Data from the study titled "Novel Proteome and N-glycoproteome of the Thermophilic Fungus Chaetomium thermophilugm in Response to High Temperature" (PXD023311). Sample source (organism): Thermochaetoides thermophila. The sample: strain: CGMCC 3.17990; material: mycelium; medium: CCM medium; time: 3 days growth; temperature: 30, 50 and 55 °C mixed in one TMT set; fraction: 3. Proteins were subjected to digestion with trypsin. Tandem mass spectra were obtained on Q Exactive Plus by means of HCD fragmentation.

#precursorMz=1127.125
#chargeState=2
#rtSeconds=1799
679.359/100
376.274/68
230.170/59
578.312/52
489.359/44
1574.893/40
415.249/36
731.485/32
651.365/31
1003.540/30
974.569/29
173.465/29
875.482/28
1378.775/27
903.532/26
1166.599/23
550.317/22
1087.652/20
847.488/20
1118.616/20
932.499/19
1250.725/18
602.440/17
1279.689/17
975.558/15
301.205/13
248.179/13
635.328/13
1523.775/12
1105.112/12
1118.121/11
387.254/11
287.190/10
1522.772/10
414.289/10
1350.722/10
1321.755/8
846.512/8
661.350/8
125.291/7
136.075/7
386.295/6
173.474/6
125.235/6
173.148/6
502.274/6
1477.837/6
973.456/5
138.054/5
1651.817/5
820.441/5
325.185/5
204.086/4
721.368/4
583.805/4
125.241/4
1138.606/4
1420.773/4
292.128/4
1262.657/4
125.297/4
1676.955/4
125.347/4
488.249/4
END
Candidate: [TMT6plex]-GQYTPVGAYLAGDEIIK[TMT6plex] [0.99]
Modified residues: a TMT 6/10/11-plex tag on the N-terminus and a TMT 6/10/11-plex tag on K17
Elemental formula: C98[13C]8H167N21[15N]2O30
Intensity explained: 83%
Cleavages seen: 16 of 16
Source protein: Pyruvate carboxylase (CTHT_0073000, G0SHQ5)
Fragment ions: y1 at 376.274 | y2 at 489.359 | y3 at 602.440 | y4 at 731.485 | y5 at 846.512 | y6 at 903.532 | y7 at 974.569 | y8 at 1087.652 | y9 at 1250.725 | y10 at 1321.755 | y11 at 1378.775 | y12 at 1477.837 | y13 at 1574.893 | b1 at 287.190 | b2 at 415.249 | b3 at 578.312 | b4 at 679.359 | b6 at 875.482 | b7 at 932.499 | b8 at 1003.540 | b9 at 1166.599 | b10 at 1279.689 | b11 at 1350.722 | b13 at 1522.772 | b14 at 1651.817 | b4-H2O at 661.350 | b10-NH3 at 1262.657 | a2 at 387.254 | a3 at 550.317 | a4 at 651.365 | a6 at 847.488 | a9 at 1138.606 | p-H2O++ at 1118.121 | p-NH3++ at 1118.616 | int QY at 292.128 | int PVGA at 325.185 | int PVGAY at 488.249 | imm Y at 136.075 | whole tag at 230.170 | b13 13C at 1523.775